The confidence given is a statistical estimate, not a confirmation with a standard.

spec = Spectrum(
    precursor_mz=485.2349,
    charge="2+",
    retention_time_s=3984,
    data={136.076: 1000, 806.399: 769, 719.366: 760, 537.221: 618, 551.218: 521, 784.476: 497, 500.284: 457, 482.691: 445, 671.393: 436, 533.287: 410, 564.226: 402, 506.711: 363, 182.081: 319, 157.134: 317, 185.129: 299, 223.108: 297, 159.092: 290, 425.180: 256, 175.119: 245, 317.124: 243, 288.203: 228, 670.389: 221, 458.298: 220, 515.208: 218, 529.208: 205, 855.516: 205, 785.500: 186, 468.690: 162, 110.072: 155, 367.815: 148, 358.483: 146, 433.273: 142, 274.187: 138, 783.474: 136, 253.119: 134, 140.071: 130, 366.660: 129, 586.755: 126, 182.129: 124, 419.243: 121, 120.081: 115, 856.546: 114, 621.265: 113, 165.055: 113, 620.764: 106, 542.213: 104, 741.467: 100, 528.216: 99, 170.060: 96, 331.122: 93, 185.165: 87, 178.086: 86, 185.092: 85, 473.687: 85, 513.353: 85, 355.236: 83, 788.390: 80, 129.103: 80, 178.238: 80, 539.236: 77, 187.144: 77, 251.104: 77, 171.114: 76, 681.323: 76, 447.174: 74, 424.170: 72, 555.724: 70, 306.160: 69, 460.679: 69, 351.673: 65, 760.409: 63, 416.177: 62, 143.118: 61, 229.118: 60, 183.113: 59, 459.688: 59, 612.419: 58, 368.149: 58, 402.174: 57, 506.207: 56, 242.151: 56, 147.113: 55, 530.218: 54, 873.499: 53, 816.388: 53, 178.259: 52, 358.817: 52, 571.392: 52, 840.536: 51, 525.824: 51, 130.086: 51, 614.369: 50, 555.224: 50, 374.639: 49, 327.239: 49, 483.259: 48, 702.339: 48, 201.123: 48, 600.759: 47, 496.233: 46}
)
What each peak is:
- 136.076: imm(Y)
- 806.399: y6
- 719.366: y5
- 533.287: y4
- 223.108: a2
- 159.092: imm(W)
- 175.119: y1
- 419.243: y3
- 788.390: y6-H2O
- 251.104: b2
- 306.160: y2
- 351.673: y5-NH3^2+
- 702.339: y5-NH3
Sequence: YSWNLMR
Probability: 0.99
Not ruled out: none in contention
Modified residues: none
Precursor mass error: +1.5 ppm
Cleavages seen: 6 of 6
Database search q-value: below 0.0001
Protein: Glycosyl transferase, group 1 (Moth_0666, Q2RKP7)
Residues: 363-369
Organism: Moorella thermoacetica
Likely also present: LALGIPEVR (2+), giving b2 185.129, y2 274.187, b4 355.236, y4 500.284, y6 670.389, y7 783.474

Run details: Sampled organism(s): Moorella thermoacetica ATCC 39073. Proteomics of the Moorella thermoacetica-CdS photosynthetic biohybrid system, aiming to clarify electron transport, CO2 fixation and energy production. Recorded for this sample: strain: ATCC 39073. Digestion of the proteins employed trypsin. Fragmentation by HCD; spectra measured on Orbitrap Fusion Lumos.